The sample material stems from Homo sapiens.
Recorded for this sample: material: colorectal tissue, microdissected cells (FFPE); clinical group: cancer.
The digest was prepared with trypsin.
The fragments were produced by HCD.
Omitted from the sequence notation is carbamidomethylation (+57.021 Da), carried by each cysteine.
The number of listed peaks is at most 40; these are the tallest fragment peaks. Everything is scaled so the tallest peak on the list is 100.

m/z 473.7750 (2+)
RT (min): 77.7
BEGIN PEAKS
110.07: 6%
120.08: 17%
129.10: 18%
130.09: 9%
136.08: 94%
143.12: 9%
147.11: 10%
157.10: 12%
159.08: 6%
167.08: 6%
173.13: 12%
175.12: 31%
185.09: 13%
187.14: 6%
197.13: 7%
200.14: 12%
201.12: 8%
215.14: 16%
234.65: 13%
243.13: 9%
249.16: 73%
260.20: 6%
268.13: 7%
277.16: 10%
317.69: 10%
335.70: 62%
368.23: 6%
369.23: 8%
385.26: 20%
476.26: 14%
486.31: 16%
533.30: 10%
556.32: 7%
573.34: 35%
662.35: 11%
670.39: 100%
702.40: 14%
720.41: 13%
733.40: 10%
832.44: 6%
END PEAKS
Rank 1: YLPSTPLR (0.99)
Molecular formula: C44H71N11O12 | Calculated mass: 945.5284 Da | Share of listed intensity explained: 65% | Precursor neutral mass: 945.535 Da | Stretches of unproven order: Y1-L2, P6-L7
Ions assigned:
y1	175.12
y3	385.26
y4	486.31
y5	573.34
y6	670.39
y6 2+	335.70
b2	277.16
y3-NH3	368.23
y4-H2O 2+	234.65
a2	249.16
internal PS-CO	157.10
internal PS-H2O	167.08
internal PS	185.09
immonium Y	136.08